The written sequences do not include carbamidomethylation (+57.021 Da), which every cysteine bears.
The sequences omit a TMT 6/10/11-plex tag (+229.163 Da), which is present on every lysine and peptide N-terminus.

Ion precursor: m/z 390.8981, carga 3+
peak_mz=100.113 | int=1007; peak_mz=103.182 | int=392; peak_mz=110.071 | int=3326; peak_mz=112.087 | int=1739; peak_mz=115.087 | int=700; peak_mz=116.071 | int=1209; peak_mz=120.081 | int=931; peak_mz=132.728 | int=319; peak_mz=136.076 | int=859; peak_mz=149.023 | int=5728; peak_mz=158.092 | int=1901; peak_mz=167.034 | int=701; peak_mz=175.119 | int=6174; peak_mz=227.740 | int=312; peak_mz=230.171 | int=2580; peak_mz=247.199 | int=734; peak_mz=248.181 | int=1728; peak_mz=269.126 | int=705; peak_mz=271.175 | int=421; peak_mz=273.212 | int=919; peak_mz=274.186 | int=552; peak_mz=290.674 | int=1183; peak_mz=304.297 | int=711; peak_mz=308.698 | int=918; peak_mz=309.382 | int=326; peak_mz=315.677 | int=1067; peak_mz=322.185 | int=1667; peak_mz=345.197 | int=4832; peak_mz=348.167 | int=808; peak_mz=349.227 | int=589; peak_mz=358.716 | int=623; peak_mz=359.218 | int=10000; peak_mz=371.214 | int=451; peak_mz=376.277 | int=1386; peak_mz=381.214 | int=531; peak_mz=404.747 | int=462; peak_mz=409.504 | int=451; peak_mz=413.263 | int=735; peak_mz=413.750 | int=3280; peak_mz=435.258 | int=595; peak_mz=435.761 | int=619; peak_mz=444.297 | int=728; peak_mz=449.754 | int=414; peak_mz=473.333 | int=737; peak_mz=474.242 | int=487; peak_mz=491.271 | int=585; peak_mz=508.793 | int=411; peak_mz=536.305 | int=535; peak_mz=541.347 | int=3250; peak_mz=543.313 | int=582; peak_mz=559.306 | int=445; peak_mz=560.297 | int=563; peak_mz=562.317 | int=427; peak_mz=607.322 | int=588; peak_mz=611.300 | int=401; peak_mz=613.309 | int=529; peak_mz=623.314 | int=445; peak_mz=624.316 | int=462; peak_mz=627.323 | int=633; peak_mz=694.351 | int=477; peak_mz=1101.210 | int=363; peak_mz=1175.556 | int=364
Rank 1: DQ(deam)RPGLVR
Assignment confidence: 0.99
Lower-ranked matches: none
Chemical formula: C47[13C]4H88N15[15N]O15
Calculated mass: 1169.6720 Da
Mass error: +0.4 ppm
Intensity explained: 36%
Cleavages seen: 6 of 7
Source protein: Receptor-type tyrosine-protein phosphatase-like N (Ptprn, Q63259)
Observed mass: 1169.672 Da
Residues whose order the peaks leave open: G5-L6
Fragment annotation: immonium R-NH3 112.087; y1-NH3 158.092; y1 175.119; cleaved tag 230.171; y5++ 271.175; y2 274.186; b3++ 315.677; b1 345.197; y6++ 349.227; y7++ 413.750; y4 444.297; b2 474.242; y5 541.347; b3-NH3 613.309

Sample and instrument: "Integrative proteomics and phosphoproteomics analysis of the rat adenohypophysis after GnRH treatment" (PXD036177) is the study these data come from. Sample: Rattus norvegicus. Sample details: material: adenohypophysis; multiplexed conditions: negative control and GnRH (gonadorelin) treated. Protease for the digest: trypsin. Tandem mass spectra were obtained on Q Exactive HF by means of HCD fragmentation.